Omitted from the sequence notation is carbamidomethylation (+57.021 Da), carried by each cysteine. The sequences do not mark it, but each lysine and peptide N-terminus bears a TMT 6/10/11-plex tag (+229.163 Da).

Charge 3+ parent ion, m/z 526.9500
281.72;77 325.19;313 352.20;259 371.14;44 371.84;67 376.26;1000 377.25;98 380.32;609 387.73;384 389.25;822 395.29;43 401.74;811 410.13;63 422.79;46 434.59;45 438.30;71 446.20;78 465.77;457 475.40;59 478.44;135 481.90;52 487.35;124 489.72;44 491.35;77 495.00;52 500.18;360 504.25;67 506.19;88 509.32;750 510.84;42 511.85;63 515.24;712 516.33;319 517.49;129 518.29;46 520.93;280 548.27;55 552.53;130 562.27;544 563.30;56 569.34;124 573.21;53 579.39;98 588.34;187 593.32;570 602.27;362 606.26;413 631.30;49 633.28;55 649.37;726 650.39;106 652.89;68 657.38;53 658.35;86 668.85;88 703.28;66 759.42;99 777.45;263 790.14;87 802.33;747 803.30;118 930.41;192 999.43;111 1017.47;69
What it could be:
1) GM[Oxidation]GDPVQSWK (confidence 99%)
Formula: C64[13C]8H113N15[15N]2O20S
Calculated mass: 1577.8278 Da
Bond coverage: 8 of 9
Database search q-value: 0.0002
Protein: 2'-5'-oligoadenylate synthase 3 (OAS3, Q9Y6K5)
Location: 332-341
Organism: Homo sapiens
Neutral mass: 1577.828 Da
Order taken from the database: G1-M2
Assigned peaks: 281.72 = y2++, 325.19 = y3++, 352.20 = b5++, 376.26 = y1+, 377.25 = y1+ iso1, 389.25 = y4++, 401.74 = b6++, 465.77 = b7++, 478.44 = y6-H2O++, 487.35 = y6++, 491.35 = b3+, 500.18 = b8-H2O++, 509.32 = b8++, 520.93 = prec-H2O+++, 562.27 = y2+, 563.30 = y2+ iso1, 573.21 = y8++, 588.34 = b4-H2O+, 593.32 = b9-H2O++, 602.27 = b9++, 606.26 = b4+, 631.30 = y3-H2O+, 649.37 = y3+, 650.39 = y3+ iso1, 703.28 = b5+, 759.42 = y4-H2O+, 777.45 = y4+, 802.33 = b6+, 803.30 = b6+ iso1, 930.41 = b7+, 999.43 = b8-H2O+, 1017.47 = b8+

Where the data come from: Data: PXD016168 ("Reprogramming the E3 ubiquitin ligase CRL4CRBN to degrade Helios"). The sample originates from Homo sapiens. The sample: run type: fraction series; strain: Jurkat; material: cells; health: T-cell acute lymphoblastic leukemia cell line; time: 4 hours; tmt channels: vehicle (DMSO) x3, ALV1 1 µM, ALV2 1 µM; fraction: 5. The peptides result from digestion with trypsin. Acquisition: CID on Orbitrap Fusion Lumos. Expect fragment mass errors of up to 0.5 m/z.